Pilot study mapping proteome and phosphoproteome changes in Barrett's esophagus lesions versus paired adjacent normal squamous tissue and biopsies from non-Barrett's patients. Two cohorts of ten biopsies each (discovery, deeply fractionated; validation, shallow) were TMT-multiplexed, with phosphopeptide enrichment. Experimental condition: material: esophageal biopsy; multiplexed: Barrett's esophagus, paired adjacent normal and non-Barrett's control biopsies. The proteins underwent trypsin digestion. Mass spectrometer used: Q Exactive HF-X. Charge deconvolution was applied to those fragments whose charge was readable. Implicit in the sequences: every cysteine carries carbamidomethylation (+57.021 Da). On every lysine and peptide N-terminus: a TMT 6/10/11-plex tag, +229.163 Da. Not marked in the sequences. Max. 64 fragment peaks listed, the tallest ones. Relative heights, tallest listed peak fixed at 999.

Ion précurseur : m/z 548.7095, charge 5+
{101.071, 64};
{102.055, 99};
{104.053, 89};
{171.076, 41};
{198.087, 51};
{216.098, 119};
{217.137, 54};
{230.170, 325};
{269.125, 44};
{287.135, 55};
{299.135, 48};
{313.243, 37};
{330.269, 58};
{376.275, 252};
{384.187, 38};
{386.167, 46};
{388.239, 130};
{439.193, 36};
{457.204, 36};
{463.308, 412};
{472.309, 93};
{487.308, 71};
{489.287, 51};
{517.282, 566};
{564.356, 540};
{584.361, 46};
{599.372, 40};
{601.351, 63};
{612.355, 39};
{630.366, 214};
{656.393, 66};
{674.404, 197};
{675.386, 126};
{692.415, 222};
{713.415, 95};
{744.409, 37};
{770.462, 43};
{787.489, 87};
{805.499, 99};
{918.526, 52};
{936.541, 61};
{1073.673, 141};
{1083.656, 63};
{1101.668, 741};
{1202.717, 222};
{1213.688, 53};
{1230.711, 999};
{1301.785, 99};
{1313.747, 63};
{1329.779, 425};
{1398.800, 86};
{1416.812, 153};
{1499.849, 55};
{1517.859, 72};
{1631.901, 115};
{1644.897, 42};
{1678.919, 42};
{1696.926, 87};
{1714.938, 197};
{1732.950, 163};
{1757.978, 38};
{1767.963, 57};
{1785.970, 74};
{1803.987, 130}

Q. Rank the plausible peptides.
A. SAELNKEVSTNTAMIQTSK (firm)

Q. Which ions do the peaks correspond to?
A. imm(Q) 101.071; imm(E) 102.055; imm(M) 104.053; internal TN-H2O 198.087; internal TN 216.098; intact tag 230.170; internal NTA-H2O 269.125; internal NTA 287.135; y1 376.275; b2 388.239; y2 463.308; internal NK 472.309; internal KE 487.308; a3 489.287; b3 517.282; y3 564.356; internal NKE 601.351; b4-H2O 612.355; b4 630.366; b8-H2O 2+ 656.393; y4-H2O 674.404; y4-NH3 675.386; y4 692.415; b5 744.409; y5-H2O 787.489; y5 805.499; y6-H2O 918.526; y6 936.541; a6 1073.673; b6-H2O 1083.656; b6 1101.668; a7 1202.717; b7-NH3 1213.688; b7 1230.711; a8 1301.785; b8 1329.779; b9-H2O 1398.800; b9 1416.812; b10-H2O 1499.849; b10 1517.859; b11 1631.901; b12-H2O 1714.938; b12 1732.950; b13-H2O 1785.970; b13 1803.987